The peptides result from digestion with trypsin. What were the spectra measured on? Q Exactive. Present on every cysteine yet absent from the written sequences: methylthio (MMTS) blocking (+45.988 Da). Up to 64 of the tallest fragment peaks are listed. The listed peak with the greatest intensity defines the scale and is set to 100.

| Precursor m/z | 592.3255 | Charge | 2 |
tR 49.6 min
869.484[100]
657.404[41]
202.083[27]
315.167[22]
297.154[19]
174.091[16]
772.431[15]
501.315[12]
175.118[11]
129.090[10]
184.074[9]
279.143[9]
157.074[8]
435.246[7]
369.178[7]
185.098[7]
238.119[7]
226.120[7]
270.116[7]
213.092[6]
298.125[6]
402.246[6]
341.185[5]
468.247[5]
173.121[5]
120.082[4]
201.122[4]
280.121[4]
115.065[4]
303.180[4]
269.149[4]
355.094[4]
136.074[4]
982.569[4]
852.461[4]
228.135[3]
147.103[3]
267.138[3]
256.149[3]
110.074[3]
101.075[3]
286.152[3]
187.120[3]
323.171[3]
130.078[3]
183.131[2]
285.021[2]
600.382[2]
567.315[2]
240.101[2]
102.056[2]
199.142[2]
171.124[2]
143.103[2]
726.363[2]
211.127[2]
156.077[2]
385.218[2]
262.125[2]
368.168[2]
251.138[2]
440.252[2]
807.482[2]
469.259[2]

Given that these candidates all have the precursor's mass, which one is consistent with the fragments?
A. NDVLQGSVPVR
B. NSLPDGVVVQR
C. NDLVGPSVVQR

Answer: B (NSLPDGVVVQR). Looking at matched b and y ions, we get 1 for A, 12 for B and 4 for C.

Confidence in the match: 99%
Identified fragments: 175.12 = y1; 184.07 = b2-18; 199.14 = internal VV; 201.12 = internal SL; 202.08 = b2; 228.14 = internal VQ; 286.15 = y2-17; 297.15 = b3-18; 303.18 = y2; 315.17 = b3; 369.18 = internal PDGV; 385.22 = y3-17; 402.25 = y3; 435.25 = y8^2; 468.25 = internal PDGVV; 501.32 = y4; 567.32 = internal PDGVVV; 600.38 = y5; 657.40 = y6; 772.43 = y7; 852.46 = y8-17; 869.48 = y8; 982.57 = y9